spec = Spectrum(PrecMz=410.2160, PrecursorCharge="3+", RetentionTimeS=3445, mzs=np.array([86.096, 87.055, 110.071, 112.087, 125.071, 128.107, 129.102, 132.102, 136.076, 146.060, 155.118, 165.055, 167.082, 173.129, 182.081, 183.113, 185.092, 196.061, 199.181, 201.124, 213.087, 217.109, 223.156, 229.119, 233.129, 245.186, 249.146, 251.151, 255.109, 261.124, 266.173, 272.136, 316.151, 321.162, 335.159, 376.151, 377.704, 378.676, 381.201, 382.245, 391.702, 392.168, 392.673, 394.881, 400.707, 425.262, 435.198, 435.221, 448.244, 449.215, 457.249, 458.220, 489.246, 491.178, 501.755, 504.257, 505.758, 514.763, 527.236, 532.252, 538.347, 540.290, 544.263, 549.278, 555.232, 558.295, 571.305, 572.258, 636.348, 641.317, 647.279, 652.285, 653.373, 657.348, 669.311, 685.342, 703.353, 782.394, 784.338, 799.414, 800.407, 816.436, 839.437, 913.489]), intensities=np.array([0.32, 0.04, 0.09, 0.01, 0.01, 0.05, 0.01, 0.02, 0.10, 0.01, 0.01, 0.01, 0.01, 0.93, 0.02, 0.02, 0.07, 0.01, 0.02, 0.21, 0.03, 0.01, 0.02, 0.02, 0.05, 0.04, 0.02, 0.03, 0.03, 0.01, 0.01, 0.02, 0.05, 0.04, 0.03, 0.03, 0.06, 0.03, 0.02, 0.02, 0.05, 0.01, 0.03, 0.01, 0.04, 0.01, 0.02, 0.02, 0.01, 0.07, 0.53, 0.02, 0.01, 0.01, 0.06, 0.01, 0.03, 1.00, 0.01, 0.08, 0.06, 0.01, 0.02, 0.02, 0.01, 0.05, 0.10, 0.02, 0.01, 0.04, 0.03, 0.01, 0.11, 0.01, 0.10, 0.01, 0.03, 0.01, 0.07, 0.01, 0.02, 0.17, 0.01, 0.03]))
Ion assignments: 86.096: Imm-L/I | 110.071: Imm-H | 112.087: Imm-R-NH3 | 132.102: y1 | 136.076: Imm-Y | 173.129: a2 | 183.113: b2-H2O | 185.092: int. DP-CO | 201.124: b2 | 213.087: int. DP | 223.156: int. HL-CO | 229.119: int. LD | 233.129: int. PY-CO | 245.186: y2 | 251.151: int. HL | 261.124: int. PY | 272.136: int. DR | 316.151: b3 | 376.151: int. DPY | 382.245: y3 | 435.198: int. YDR | 448.244: y7-H2O²⁺ | 457.249: y7²⁺ | 491.178: int. DPYD | 505.758: y8-H2O²⁺ | 514.763: y8²⁺ | 532.252: int. PYDR | 538.347: y4 | 549.278: b9²⁺ | 571.305: y9²⁺ | 572.258: int. YDRH | 636.348: y5-NH3 | 653.373: y5 | 669.311: int. PYDRH | 782.394: int. PYDRHL | 799.414: y6-NH3 | 816.436: y6 | 913.489: y7
Best match: SLDPYDRHLL
Confidence: very high, 99%
Mods: none
Molecular formula: C55H85N15O17
Precursor mass error: +1.1 ppm
Backbone bonds with an ion: 9 of 9
Protein match: RNA-binding protein 4 (RBM4, Q9BWF3)
Measured neutral mass: 1227.626 Da
Order not shown by the fragments: none

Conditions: The material is from Homo sapiens. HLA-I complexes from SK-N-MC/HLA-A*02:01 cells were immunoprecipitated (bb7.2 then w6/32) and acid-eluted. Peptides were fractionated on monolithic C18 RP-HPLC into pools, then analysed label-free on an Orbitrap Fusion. The peptides were analyzed without enzymatic digestion. Instrument: Orbitrap Fusion; fragmentation: HCD.